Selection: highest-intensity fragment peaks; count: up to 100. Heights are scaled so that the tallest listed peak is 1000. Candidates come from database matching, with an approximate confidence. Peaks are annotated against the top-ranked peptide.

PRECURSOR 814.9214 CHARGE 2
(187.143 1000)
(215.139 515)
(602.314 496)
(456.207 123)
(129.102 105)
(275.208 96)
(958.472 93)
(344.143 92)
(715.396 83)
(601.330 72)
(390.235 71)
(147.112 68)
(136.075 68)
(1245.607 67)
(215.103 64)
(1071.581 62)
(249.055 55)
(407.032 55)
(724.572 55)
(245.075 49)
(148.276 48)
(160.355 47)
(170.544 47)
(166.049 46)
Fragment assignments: 147.112 [y1], 275.208 [y2], 390.235 [y3], 602.314 [y5], 715.396 [y6], 215.139 [b2], 129.102 [y1-H2O], 187.143 [a2], 215.103 [int. VD], 245.075 [int. DE], 344.143 [int. VDE], 456.207 [int. PN(+0.98)DK]
Sequences that fit: {"TIVDELNELPN(+0.98)DKK": "98%"}
Chemical formula: C70H117N17O27 | Matched intensity: 79% | Bonds covered: 6 of 13 | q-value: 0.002

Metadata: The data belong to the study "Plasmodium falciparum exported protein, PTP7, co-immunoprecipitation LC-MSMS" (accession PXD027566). Taxon: Plasmodium falciparum 3D7. Sample details: material: infected red blood cells, mid-trophozoite stage; genotype: PTP7-GFP endogenous tag; treatment: GFP-Trap pull-down of PTP7-GFP; time: mid-trophozoite stage; medium: RPMI 1640 with human serum and AlbuMAX II, human red blood cells; extract: co-immunoprecipitation eluate (GFP-Trap). The proteins were cleaved with trypsin. Run on Q Exactive HF.